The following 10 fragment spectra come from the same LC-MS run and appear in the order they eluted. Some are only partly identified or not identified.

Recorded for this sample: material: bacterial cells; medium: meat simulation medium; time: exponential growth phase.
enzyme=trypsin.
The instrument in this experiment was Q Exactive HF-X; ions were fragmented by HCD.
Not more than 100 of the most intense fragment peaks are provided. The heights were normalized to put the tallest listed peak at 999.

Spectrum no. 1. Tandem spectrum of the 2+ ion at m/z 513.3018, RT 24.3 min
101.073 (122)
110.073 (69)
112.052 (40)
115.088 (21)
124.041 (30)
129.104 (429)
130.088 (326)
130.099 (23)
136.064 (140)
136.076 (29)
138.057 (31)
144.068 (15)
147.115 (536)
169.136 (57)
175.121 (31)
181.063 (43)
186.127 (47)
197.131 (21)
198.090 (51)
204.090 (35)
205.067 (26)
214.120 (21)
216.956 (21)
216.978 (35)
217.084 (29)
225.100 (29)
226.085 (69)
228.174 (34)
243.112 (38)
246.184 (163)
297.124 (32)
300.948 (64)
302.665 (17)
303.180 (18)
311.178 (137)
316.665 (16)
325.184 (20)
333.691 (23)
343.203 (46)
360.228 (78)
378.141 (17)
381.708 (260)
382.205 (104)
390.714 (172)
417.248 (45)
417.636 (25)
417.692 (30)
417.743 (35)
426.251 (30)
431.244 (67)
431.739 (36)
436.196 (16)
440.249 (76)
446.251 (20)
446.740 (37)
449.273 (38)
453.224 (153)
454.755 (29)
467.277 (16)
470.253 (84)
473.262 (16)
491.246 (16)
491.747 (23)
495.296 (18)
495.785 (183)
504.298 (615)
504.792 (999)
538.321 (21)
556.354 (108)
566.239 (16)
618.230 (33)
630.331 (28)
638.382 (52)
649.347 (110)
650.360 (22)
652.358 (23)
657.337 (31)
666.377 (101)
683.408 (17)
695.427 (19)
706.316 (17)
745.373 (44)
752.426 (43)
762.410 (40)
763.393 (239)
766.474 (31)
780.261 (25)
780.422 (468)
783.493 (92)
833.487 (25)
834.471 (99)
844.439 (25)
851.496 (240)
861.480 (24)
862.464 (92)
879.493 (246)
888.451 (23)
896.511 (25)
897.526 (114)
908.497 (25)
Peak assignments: 504.792: prec-NH3^2; 504.298: prec-H2O^2; 147.115: y1; 780.422: b7; 129.104: y1-H2O; 130.088: y1-NH3; 381.708: b7-H2O^2; 879.493: b8; 851.496: a8; 763.393: b7-NH3; 390.714: b7^2; 246.184: y2; 453.224: b4-NH3; 311.178: int. PVN; 101.073: a1; 649.347: b6-NH3; 556.354: y5; 382.205: b7-NH3^2; 666.377: b6; 862.464: b8-NH3; 783.493: y7; 470.253: b4; 360.228: y3; 440.249: b8^2; 226.085: b2-NH3; 431.244: b8-H2O^2; 169.136: int. PV-CO; 638.382: a6; 186.127: int. VN-CO; 343.203: y3-NH3; 752.426: a7; 762.410: b7-H2O; 449.273: y8^2; 243.112: b2; 431.739: b8-NH3^2; 228.174: y2-H2O; 297.124: b3-NH3; 766.474: y7-NH3; 225.100: b2-H2O; 861.480: b8-H2O; 333.691: b6^2; 214.120: int. VN; 197.131: int. PV; 695.427: y6-NH3; 467.277: int. RPVN
Putative peptide: QNARPVNVK
Match confidence: secure
PTMs: none
Calculated mass: 1024.5778 Da
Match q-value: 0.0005

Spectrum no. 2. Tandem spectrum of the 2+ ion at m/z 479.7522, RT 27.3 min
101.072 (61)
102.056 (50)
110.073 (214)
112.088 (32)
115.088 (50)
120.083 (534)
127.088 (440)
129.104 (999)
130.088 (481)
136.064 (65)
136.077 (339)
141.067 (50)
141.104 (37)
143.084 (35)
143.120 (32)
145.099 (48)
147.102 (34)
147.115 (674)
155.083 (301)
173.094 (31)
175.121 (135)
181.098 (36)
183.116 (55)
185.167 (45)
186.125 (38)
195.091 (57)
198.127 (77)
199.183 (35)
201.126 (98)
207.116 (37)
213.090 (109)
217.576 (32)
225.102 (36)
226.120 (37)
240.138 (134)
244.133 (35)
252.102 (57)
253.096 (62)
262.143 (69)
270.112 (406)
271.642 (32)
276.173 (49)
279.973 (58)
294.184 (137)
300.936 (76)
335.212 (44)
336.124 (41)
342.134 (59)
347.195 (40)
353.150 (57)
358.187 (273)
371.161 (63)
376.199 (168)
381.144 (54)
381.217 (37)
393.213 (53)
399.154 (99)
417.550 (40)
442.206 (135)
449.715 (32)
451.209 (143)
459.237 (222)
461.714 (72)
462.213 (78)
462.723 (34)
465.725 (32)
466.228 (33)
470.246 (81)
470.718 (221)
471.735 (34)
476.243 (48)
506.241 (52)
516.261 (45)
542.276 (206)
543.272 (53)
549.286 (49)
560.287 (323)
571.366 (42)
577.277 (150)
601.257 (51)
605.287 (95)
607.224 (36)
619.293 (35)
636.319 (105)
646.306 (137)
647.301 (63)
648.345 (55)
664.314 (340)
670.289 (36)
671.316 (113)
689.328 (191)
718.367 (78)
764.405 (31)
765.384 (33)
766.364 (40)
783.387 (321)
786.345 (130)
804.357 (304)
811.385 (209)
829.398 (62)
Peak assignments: 129.104: y1-H2O; 147.115: y1; 120.083: imm F; 130.088: y1-NH3; 664.314: b6; 136.077: imm Y; 783.387: y7-H2O; 811.385: b7; 577.277: b5; 646.306: b6-H2O; 294.184: y2; 636.319: a6; 470.246: prec-H2O^2; 506.241: b4; 102.056: imm E; 276.173: y2-H2O; 549.286: a5; 381.217: y3; 112.088: imm R-NH3
Putative peptide: REYGASFK picked at isotope +1
Match confidence: probable
PTMs: none
Calculated mass: 956.4716 Da
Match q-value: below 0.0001

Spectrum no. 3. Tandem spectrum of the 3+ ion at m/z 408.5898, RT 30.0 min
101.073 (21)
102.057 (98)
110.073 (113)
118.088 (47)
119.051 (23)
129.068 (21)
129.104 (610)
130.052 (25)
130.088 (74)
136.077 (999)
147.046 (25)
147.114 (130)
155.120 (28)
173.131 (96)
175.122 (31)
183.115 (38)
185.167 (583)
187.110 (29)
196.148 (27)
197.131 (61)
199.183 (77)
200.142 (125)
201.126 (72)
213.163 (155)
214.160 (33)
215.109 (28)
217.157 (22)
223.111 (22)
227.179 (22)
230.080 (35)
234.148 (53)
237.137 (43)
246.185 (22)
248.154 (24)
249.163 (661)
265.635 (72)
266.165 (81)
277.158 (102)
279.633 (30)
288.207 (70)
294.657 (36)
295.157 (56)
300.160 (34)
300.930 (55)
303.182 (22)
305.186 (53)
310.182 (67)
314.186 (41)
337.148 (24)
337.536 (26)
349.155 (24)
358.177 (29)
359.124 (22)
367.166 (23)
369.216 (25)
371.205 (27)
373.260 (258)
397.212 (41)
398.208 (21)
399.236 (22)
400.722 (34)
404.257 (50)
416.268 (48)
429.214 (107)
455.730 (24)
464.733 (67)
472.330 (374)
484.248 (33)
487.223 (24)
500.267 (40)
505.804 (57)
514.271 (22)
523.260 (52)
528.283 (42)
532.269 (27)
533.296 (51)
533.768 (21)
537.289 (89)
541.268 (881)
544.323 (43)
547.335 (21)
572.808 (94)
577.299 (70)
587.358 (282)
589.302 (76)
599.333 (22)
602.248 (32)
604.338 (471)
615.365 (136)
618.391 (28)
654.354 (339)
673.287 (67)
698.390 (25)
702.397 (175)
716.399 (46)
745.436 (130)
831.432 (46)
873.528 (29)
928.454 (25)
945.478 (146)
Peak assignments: 129.104: y1-H2O; 185.167: a2; 213.163: b2; 745.436: y7; 147.114: y1; 110.073: imm H; 130.088: y1-NH3; 505.804: y9^2; 873.528: y8; 337.536: y9^3; 246.185: y2; 547.335: y5
Putative peptide: LVHKPTGIMVK picked at isotope +1
Match confidence: favoured

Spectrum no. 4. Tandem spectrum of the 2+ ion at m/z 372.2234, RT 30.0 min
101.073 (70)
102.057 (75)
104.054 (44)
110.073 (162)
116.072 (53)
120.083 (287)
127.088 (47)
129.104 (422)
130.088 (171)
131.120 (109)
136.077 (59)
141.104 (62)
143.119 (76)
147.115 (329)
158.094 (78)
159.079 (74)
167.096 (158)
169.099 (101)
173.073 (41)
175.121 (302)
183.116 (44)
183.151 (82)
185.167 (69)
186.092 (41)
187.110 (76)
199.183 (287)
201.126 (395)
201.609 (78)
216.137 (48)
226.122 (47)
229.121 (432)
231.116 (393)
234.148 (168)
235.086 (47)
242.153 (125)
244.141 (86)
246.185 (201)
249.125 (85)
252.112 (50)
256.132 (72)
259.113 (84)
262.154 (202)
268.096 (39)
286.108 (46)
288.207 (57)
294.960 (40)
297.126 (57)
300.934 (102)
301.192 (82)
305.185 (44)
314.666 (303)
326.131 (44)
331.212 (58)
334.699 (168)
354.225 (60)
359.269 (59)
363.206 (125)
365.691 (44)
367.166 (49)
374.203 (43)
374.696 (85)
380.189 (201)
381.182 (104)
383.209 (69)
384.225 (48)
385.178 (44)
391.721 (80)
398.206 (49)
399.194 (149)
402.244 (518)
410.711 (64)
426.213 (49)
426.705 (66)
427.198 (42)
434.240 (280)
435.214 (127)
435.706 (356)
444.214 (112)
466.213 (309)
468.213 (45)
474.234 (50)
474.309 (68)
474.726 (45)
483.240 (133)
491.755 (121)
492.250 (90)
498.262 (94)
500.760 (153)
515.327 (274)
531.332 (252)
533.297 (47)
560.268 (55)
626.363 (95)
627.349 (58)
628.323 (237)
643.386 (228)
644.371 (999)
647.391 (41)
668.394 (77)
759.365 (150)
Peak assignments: 229.121: b2; 129.104: y1-H2O; 201.126: a2; 147.115: y1; 515.327: y5; 246.185: y2; 130.088: y1-NH3; 498.262: b5; 359.269: y3; 367.166: b4-H2O; 385.178: b4
Putative peptide: DLSS[Dehydrated]IVK
Match confidence: uncertain
Alternative assignments: DLS[Dehydrated]SIVK [uncertain]
The fragments leave the site open.

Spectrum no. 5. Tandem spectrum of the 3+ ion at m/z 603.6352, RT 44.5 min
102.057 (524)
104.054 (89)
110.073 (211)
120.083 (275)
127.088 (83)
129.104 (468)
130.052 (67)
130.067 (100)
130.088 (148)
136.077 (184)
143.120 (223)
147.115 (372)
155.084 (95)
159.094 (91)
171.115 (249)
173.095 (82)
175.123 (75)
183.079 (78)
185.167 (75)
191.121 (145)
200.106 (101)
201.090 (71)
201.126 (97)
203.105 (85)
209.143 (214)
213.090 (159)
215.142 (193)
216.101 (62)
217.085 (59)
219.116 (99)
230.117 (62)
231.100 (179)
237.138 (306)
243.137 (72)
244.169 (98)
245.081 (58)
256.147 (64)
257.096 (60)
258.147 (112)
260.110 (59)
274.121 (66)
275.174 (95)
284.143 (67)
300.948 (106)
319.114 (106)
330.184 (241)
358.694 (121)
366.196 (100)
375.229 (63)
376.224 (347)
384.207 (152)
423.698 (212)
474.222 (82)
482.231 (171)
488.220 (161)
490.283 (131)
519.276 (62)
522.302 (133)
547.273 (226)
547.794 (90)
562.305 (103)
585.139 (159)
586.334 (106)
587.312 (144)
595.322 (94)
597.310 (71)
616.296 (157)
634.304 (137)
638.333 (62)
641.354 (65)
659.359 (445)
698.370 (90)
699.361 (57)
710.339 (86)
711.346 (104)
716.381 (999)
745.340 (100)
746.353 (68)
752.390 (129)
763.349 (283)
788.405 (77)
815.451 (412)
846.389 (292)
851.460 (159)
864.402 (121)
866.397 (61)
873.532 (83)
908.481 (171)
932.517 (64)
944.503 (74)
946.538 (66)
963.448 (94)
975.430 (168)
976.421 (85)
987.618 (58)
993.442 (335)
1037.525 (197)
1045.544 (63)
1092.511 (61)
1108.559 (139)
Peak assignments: 716.381: y6; 102.057: imm E; 129.104: y1-H2O; 659.359: y5; 815.451: y7; 147.115: y1; 376.224: y3; 993.442: b8; 237.138: b2; 846.389: b7-H2O; 763.349: b6; 120.083: imm F; 330.184: y5^2; 547.273: b4; 209.143: a2; 423.698: b7-H2O^2; 110.073: imm H; 136.077: imm Y; 231.100: int. ET; 975.430: b8-H2O; 488.220: b8-H2O^2; 213.090: int. ET-H2O; 616.296: b5-H2O; 384.207: b3; 130.088: y1-NH3; 634.304: b5; 358.694: y6^2; 864.402: b7; 258.147: y2-NH3; 562.305: y4; 366.196: b3-H2O; 745.340: b6-H2O; 155.084: int. GP; 275.174: y2; 159.094: imm W; 698.370: y6-H2O; 203.105: int. ET-CO; 127.088: int. GP-CO; 944.503: y8; 284.143: int. PW; 641.354: y5-H2O; 256.147: int. PW-CO; 1045.544: y9; 519.276: a4; 230.117: int. TQ; 1092.511: b9; 217.085: int. SE; 699.361: y6-NH3
Putative peptide: HVFYSETEVGPWTQK picked at isotope +1
Match confidence: secure
PTMs: none
Calculated mass: 1806.8577 Da
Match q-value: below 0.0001

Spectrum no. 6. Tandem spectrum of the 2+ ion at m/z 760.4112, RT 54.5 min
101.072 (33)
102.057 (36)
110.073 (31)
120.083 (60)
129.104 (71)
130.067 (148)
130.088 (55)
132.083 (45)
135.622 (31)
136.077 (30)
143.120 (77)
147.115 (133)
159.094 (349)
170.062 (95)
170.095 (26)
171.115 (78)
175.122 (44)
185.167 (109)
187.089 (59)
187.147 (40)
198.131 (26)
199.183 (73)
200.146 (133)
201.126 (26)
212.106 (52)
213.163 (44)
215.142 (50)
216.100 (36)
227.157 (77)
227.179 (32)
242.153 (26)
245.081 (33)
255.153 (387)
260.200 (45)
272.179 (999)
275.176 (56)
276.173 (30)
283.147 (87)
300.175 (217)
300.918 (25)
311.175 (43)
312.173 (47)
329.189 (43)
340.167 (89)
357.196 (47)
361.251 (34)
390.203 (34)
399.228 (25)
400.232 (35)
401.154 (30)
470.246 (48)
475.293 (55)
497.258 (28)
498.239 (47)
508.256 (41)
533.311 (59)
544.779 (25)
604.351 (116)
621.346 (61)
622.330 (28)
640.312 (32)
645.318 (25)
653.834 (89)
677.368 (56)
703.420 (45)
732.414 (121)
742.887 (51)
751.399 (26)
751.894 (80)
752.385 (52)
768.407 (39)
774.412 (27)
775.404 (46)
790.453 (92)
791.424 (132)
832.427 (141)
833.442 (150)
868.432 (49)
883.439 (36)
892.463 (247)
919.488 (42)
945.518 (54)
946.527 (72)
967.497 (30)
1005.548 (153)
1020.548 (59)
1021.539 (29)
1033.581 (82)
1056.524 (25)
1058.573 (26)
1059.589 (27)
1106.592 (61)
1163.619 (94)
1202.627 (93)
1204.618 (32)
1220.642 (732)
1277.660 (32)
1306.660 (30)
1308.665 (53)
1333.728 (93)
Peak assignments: 272.179: a2; 1220.642: y11; 159.094: imm W; 892.463: y7; 300.175: b2; 1005.548: y8; 147.115: y1; 1163.619: y10; 1333.728: y12; 1202.627: y11-H2O; 751.894: prec-NH3^2; 171.115: int. LG; 143.120: int. LG-CO; 129.104: y1-H2O; 1106.592: y9; 677.368: y5; 130.088: y1-NH3; 475.293: y4; 215.142: int. TL; 357.196: b3; 260.200: y2; 187.147: int. TL-CO; 216.100: int. TN; 361.251: y3; 497.258: b5-H2O; 751.399: prec-H2O^2
Putative peptide: WLGGTLTNW[Oxidation]NTIK
Match confidence: favoured

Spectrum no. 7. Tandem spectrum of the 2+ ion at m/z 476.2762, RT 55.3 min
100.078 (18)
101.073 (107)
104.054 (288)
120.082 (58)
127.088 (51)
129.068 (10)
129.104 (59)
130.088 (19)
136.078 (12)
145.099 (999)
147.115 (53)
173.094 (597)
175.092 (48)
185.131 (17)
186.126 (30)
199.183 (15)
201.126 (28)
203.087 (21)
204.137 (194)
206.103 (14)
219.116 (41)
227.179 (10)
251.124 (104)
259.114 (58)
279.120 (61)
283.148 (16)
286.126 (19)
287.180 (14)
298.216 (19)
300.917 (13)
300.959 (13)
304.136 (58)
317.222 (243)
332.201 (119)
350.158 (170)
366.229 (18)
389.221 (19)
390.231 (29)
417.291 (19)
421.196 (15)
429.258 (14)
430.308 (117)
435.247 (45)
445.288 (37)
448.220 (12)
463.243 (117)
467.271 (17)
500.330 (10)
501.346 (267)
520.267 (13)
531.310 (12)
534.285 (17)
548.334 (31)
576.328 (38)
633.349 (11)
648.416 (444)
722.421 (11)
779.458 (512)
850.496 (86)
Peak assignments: 145.099: a2; 173.094: b2; 779.458: y7; 648.416: y6; 104.054: imm M; 501.346: y5; 317.222: y3; 204.137: y2; 350.158: int. AMF; 332.201: int. FAL; 463.243: int. MFAL; 430.308: y4; 251.124: int. MF-CO; 850.496: y8; 279.120: int. MF; 129.104: y1-H2O; 304.136: b3; 120.082: imm F; 147.115: y1; 175.092: int. AM-CO; 219.116: int. FA; 445.288: int. FALL; 186.126: y2-H2O; 390.231: y7^2; 203.087: int. AM; 130.088: y1-NH3; 298.216: int. ALL; 286.126: b3-H2O; 467.271: prec-H2O^2; 185.131: int. AL; 421.196: int. AMFA; 199.183: int. LL-CO; 227.179: int. LL
Putative peptide: TAMFALLGK
Match confidence: secure
PTMs: none
Calculated mass: 950.5259 Da
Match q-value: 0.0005

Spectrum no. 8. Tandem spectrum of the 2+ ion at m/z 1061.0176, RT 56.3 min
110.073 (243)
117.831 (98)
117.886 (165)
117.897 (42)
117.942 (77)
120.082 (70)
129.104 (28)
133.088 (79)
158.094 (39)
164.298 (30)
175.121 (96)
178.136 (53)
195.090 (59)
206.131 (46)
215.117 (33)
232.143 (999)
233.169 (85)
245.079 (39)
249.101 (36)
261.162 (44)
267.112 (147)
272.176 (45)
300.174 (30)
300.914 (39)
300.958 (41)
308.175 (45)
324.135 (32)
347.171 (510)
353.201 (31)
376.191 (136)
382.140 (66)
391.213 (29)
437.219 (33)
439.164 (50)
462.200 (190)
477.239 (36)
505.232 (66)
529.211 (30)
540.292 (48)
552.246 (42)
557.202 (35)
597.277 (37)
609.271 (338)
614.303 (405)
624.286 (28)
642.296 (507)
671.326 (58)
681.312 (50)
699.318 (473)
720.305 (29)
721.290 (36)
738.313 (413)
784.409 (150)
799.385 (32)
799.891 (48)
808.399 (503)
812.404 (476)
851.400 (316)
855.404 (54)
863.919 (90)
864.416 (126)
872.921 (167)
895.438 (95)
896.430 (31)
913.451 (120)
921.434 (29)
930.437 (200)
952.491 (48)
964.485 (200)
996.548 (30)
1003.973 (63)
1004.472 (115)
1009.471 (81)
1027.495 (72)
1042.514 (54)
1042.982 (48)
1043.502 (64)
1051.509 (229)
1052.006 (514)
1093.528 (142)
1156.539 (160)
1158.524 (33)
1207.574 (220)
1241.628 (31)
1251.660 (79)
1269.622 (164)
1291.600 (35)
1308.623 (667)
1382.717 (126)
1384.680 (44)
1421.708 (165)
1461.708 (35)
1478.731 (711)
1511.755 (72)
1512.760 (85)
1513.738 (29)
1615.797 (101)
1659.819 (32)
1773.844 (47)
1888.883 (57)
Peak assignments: 232.143: y2; 1478.731: y13; 1308.623: y11; 1052.006: prec-NH3^2; 347.171: y3; 642.296: b5; 808.399: y14^2; 812.404: b7; 699.318: b6; 738.313: y6; 614.303: a5; 609.271: y5; 851.400: y7; 110.073: imm H; 1051.509: prec-H2O^2; 1207.574: y10; 964.485: y8; 930.437: y16^2; 462.200: y4; 872.921: y15^2; 1421.708: y12; 1269.622: b11; 1156.539: b10; 784.409: a7; 267.112: int. EH; 1093.528: y9; 376.191: b3; 864.416: y15-NH3^2; 1382.717: b12; 913.451: b8; 1004.472: y17^2 13C; 1615.797: y14; 175.121: y1; 895.438: b8-H2O; 863.919: y15-H2O^2; 233.169: a2; 1512.760: b13 13C; 1511.755: b13; 1027.495: b9; 120.082: imm F; 382.140: int. DEH; 505.232: b4; 1003.973: y17^2; 195.090: int. HG; 671.326: a6; 1888.883: b16; 439.164: int. DEHG; 681.312: b6-H2O; 799.891: y14-NH3^2; 1773.844: b15; 308.175: int. HGI; 261.162: b2; 158.094: y1-NH3; 245.079: int. DE; 721.290: y6-NH3; 477.239: a4; 249.101: int. EH-H2O; 1461.708: y13-NH3; 1291.600: y11-NH3; 437.219: int. EHGI; 215.117: y2-NH3; 324.135: int. EHG; 1241.628: a11; 529.211: int. FDEH; 720.305: y6-H2O; 921.434: y16-H2O^2; 624.286: b5-H2O
Putative peptide: LFDEHGITNEIIEFDDGR picked at isotope +1
Match confidence: secure
PTMs: none
Calculated mass: 2118.9858 Da
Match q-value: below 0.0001

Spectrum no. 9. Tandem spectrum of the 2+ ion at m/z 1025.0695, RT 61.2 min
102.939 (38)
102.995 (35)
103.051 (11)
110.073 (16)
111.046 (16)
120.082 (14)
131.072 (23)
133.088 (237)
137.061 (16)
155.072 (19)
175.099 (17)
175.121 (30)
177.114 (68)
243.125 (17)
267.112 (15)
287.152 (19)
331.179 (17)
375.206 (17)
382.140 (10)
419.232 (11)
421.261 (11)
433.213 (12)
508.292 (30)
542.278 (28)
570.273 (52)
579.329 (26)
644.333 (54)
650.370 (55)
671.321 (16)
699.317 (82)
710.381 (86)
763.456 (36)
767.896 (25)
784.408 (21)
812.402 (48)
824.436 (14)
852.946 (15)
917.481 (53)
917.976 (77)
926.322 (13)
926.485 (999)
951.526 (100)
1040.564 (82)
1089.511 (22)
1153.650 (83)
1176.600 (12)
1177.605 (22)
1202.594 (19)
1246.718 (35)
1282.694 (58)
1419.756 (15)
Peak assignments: 951.526: y9; 644.333: y6; 1246.718: y12; 784.408: b8-H2O
Putative peptide: LVASTGSWPVVPPIPGIDDK picked at isotope +1
Match confidence: uncertain
Alternative assignments: NFGLSRVVATSGFPRIDGR [outside chance]
The evidence is split between these peptides.

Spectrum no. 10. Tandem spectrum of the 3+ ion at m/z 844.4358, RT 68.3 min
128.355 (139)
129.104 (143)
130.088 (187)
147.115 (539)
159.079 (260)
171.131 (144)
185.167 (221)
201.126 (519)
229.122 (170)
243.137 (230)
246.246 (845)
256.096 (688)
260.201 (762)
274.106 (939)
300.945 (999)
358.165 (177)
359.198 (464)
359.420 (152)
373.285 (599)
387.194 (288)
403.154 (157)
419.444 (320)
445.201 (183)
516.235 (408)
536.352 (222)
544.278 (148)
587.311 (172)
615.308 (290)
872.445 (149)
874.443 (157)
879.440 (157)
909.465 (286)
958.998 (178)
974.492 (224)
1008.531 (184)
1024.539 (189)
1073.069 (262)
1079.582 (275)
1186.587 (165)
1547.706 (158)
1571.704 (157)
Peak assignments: 274.106: b3; 260.201: y2; 256.096: b3-H2O; 373.285: y3; 147.115: y1; 201.126: int. DI-CO; 359.198: a4; 516.235: b5; 615.308: b6; 387.194: b4; 909.465: y16^2; 1073.069: y19^2; 159.079: b2; 243.137: int. IE; 536.352: y4; 130.088: y1-NH3; 1008.531: y18^2; 445.201: int. SDIE; 958.998: y17^2; 358.165: int. DIE; 587.311: a6; 229.122: int. DI; 129.104: y1-H2O
Putative peptide: ASDIEVVAINDLTSPDM[Oxidation]LAYLLK with an aluminium ion in place of three protons (+23.958 Da) (unlocalised)
Match confidence: probable